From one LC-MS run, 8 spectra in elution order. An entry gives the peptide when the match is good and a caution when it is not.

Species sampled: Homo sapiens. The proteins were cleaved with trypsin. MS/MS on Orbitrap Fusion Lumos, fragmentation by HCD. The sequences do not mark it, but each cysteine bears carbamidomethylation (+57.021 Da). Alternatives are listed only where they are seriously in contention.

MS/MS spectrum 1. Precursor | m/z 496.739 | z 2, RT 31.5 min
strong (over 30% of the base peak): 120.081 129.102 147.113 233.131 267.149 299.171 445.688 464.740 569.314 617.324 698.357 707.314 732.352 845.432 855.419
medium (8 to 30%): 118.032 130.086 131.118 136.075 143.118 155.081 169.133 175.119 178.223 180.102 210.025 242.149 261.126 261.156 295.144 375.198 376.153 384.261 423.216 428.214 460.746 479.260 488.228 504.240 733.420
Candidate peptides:
  M[Oxidation]LDLQ[Deamidated]NNK - 0.95
Theoretical neutral mass: 991.4644 Da | Intensity explained: 47% | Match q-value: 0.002 | Species: Homo sapiens | Observed mass: 991.463 Da | Order taken from the database: none
Fragment annotation: 732.352 is y6, 233.131 is a2, 464.740 is parent-CH4SO++, 129.102 is y1-H2O, 147.113 is y1, 617.324 is y5, 845.432 is y7, 261.126 is b2, 375.198 is y3, 504.240 is y4, 376.153 is b3, 423.216 is y7++, 130.086 is y1-NH3, 261.156 is y2, 488.228 is parent-NH3++

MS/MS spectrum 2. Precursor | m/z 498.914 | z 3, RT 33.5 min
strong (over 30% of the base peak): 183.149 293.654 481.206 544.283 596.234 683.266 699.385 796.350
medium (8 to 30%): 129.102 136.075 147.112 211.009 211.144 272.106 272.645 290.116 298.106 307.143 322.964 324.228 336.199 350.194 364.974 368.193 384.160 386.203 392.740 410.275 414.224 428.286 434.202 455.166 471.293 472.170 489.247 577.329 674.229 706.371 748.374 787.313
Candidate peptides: unassigned
Observed mass: 1493.720 Da

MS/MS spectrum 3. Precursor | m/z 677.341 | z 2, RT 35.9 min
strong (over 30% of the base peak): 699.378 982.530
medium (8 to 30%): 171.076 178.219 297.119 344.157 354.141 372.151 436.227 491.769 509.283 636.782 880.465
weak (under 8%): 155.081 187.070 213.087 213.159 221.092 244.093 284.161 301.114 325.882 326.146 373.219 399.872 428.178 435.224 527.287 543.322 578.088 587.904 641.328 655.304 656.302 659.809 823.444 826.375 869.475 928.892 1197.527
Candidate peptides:
  GEGGAP[Oxidation]GLP[Oxidation]GIAGP[Oxidation]R - 0.40
Observed mass: 1352.667 Da
Fragment annotation: 982.530 is y10, 699.378 is y7, 491.769 is y10++, 354.141 is b5-H2O, 372.151 is b5, 344.157 is a5, 171.076 is int(P[Oxidation]G), 284.161 is int(P[Oxidation]GL), 244.093 is b3, 869.475 is y9, 655.304 is b8, 301.114 is b4, 527.287 is y11++, 187.070 is b2

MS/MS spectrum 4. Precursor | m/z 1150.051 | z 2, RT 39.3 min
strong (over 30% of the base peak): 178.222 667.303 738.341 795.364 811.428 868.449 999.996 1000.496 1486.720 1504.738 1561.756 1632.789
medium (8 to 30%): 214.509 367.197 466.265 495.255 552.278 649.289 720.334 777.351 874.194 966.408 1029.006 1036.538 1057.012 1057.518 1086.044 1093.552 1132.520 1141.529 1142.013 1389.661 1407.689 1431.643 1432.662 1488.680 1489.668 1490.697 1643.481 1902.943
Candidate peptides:
  GEGGPP[Oxidation]GVAGPP[Oxidation]GGSGPAGP[Oxidation]P[Oxidation]GPQGVK - 0.20
  GEGGPP[Oxidation]GVAGPP[Oxidation]GGSGPAGPP[Oxidation]GP[Oxidation]QGVK - 0.20
Observed mass: 2298.087 Da
Fragment annotation, taking the likeliest candidate: 1000.496 is y23++ isotope, 1561.756 is y18, 1632.789 is y19, 795.364 is b10, 1504.738 is y17, 999.996 is y23++, 667.303 is b8, 811.428 is y8, 738.341 is b9, 868.449 is y9, 1486.720 is y17-H2O, 1141.529 is parent-NH3++, 1407.689 is y16, 720.334 is b9-H2O, 1057.518 is y25++ isotope, 1488.680 is b19, 777.351 is b10-H2O, 552.278 is int(P[Oxidation]GPQGV), 649.289 is b8-H2O, 367.197 is int(PP[Oxidation]GV), 1431.643 is b18, 1389.661 is y16-H2O, 1093.552 is y12, 495.255 is int(PP[Oxidation]GVAG), 1057.012 is y25++, 1036.538 is y11

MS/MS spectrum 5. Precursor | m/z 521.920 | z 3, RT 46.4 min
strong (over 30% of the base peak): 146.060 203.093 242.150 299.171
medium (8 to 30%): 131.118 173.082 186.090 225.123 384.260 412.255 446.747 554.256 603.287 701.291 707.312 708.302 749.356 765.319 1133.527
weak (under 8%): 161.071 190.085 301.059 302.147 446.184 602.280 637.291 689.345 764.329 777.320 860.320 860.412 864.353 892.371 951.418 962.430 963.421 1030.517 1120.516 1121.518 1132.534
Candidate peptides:
  SQHGEPLLM[Oxidation]EYSR as its M+1 isotope - 0.50
  RADTSRQASFHCK - 0.15
Observed mass: 1562.738 Da (M+1 peak)
Fragment annotation, taking the likeliest candidate: 701.291 is y5, 749.356 is b7, 554.256 is y4, 1121.518 is b10-H2O isotope, 1120.516 is b10-H2O, 637.291 is y5-CH4SO

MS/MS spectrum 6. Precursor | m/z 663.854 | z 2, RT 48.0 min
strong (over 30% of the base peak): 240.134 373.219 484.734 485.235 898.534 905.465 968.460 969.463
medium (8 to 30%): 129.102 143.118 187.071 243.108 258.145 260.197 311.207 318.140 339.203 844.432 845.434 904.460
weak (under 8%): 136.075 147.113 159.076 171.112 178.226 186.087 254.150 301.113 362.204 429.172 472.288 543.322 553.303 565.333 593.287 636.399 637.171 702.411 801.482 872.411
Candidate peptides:
  GQ[Deamidated]NQPVLNITNK - 0.75
  GQN[Deamidated]QPVLNITNK - 0.20
Species: Homo sapiens | Observed mass: 1325.693 Da
Fragment annotation, taking the likeliest candidate: 898.534 is y8, 187.071 is b2, 129.102 is y1-H2O, 362.204 is y3, 159.076 is a2, 301.113 is b3, 429.172 is b4, 147.113 is y1, 702.411 is y6, 801.482 is y7

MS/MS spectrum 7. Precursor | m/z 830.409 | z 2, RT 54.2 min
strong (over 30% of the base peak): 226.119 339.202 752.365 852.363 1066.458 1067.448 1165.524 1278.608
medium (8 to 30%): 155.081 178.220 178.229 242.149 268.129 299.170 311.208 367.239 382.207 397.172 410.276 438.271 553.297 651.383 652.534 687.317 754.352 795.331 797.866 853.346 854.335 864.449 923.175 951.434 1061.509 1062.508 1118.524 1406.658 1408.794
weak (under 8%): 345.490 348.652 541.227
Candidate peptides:
  GVPGAIVN[Deamidated]VSSQCSQR - 0.90
Theoretical neutral mass: 1658.8046 Da | Intensity explained: 59% | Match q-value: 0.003 | Species: Homo sapiens | Observed mass: 1658.803 Da | Order taken from the database: G1-V2, G4-A5, S10-R16
Fragment annotation: 752.365 is y14++, 1165.524 is y10, 1066.458 is y9, 852.363 is y7, 339.202 is int(PGAI), 226.119 is int(PGA), 1278.608 is y11, 951.434 is y8, 553.297 is int(PGAIVN[Deamidated]), 438.271 is int(PGAIV), 1406.658 is y13, 242.149 is int(GAI), 155.081 is int(PG), 382.207 is b5

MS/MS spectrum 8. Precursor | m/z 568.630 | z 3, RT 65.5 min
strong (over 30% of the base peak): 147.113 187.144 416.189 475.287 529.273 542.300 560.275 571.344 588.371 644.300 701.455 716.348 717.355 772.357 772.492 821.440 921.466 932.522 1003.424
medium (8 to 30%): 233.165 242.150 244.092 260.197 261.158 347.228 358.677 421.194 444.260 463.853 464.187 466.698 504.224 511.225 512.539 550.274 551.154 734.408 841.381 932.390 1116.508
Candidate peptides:
  RGDSIDQCALIQSIK - 0.99
Theoretical neutral mass: 1702.8672 Da | Intensity explained: 62% | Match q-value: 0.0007 | Species: Homo sapiens | Observed mass: 1702.868 Da | Termini: one end was not made by the enzyme | Order taken from the database: R1-S4
Fragment annotation: 701.455 is y6, 772.492 is y7, 588.371 is y5, 529.273 is b5, 644.300 is b6, 571.344 is y5-NH3, 932.522 is y8, 772.357 is b7, 475.287 is y4, 1003.424 is b9, 147.113 is y1, 416.189 is b4, 242.150 is int(IQ), 466.698 is b8++, 260.197 is y2, 244.092 is int(DQ), 347.228 is y3, 1116.508 is b10, 932.390 is b8